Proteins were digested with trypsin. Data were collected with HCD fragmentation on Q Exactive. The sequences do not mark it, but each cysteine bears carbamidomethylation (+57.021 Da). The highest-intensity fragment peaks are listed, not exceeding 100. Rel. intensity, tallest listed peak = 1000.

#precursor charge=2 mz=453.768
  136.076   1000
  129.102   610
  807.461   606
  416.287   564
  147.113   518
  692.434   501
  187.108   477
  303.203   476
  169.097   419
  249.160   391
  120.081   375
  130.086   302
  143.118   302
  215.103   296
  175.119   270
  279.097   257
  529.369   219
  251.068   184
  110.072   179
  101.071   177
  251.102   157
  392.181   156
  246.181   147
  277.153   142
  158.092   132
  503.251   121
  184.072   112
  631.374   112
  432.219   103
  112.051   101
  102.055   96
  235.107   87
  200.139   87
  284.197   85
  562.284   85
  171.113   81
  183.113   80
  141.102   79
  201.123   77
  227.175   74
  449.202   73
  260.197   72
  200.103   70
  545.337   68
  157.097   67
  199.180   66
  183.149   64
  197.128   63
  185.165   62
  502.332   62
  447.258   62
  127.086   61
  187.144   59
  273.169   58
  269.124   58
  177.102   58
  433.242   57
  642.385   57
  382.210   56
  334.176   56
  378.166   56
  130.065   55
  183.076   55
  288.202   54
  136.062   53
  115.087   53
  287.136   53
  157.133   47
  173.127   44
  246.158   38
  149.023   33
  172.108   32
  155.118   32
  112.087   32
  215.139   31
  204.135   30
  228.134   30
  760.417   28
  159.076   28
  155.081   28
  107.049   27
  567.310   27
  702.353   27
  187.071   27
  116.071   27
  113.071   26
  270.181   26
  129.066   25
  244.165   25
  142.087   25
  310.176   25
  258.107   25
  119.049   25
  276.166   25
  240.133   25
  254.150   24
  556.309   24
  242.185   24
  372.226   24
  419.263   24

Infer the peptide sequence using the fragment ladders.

Precursor at m/z 453.768 and 2+, hence neutral mass 905.521 Da.

y-ion series, C-terminus onward, starting at 19.018 (water plus a proton):
y1 147.113: +128.095 = K
y2 246.181: +99.068 = V
y3 303.203: +57.022 = G
y4 416.287: +113.084 = L/I
y5 529.369: +113.082 = L/I
y6 692.434: +163.065 = Y
y7 807.461: +115.027 = D
Mass difference, last y ion to MH+: 99.07 = V

b series from the N-terminal end, starting value H+ (1.007):
b2 215.103: +214.096 = perhaps D + V (order unknown)
b3 378.166: +163.063 = Y
b? 760.417: +382.251 = a gap, not read here
Between the last b ion and the whole peptide (MH+ - H2O): 128.10 = K

Matched to VDYILGVK, 905.522 Da calc. Telling L from I takes more than these masses.

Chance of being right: 0.99
Labelled peaks:
147.113 y1 +K
246.181 y2 +V
303.203 y3 +G
416.287 y4 +L
529.369 y5 +I
692.434 y6 +Y
807.461 y7 +D
215.103 b2 +VD
378.166 b3 +Y
760.417 b7
129.102 y1-H2O
130.086 y1-NH3
187.108 a2
143.118 int LG-CO
157.097 int GV
171.113 int LG
199.180 int IL-CO
227.175 int IL
249.160 int YI-CO
251.102 int DY-CO
270.181 int LGV
277.153 int YI
279.097 int DY
284.197 int ILG
392.181 int DYI
447.258 int YILG
136.076 Imm-Y